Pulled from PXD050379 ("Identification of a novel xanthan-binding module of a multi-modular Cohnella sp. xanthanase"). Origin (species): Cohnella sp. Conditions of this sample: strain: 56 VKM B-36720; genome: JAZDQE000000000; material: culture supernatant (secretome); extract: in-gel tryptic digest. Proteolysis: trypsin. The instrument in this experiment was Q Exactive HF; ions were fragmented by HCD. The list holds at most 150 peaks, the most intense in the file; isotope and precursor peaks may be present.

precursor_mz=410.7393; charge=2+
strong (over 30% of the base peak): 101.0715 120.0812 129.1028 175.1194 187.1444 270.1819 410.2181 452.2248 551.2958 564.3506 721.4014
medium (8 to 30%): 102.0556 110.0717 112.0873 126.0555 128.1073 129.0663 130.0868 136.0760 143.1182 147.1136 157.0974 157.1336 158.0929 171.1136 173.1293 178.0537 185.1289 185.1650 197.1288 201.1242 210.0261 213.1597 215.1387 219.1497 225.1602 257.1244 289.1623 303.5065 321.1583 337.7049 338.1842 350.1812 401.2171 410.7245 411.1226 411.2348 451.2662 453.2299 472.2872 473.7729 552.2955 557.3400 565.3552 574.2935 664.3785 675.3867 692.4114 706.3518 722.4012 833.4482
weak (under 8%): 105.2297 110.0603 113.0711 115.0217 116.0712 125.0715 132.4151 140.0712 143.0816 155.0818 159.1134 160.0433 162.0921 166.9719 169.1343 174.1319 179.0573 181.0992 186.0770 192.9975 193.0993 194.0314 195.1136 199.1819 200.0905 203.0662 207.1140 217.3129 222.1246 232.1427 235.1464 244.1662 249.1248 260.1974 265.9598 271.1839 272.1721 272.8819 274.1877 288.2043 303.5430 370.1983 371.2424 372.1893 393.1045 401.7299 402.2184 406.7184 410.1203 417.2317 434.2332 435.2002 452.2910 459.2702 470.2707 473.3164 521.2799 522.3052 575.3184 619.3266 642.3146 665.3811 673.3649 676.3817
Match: VGLVYGGR
Estimated confidence: very strong, 99%
Mods: none | Monoisotopic mass: 819.4603 Da | Error: +4.6 ppm | Share of listed intensity explained: 33% | Bonds covered: 7 of 7 | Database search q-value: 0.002 | Neutral mass: 819.464 Da | Residues the ladder does not order: none
Fragment assignments: 112.0873 = imm. R-NH3; 129.1028 = a2+; 136.0760 = imm. Y; 157.0974 = b2+; 158.0929 = y1-NH3+; 175.1194 = y1+; 232.1427 = y2+; 270.1819 = b3+; 271.1839 = b3+ isotope; 289.1623 = y3+; 401.7299 = parent-H2O++; 435.2002 = y4-NH3+; 452.2248 = y4+; 453.2299 = y4+ isotope; 551.2958 = y5+; 552.2955 = y5+ isotope; 664.3785 = y6+; 665.3811 = y6+ isotope; 721.4014 = y7+; 722.4012 = y7+ isotope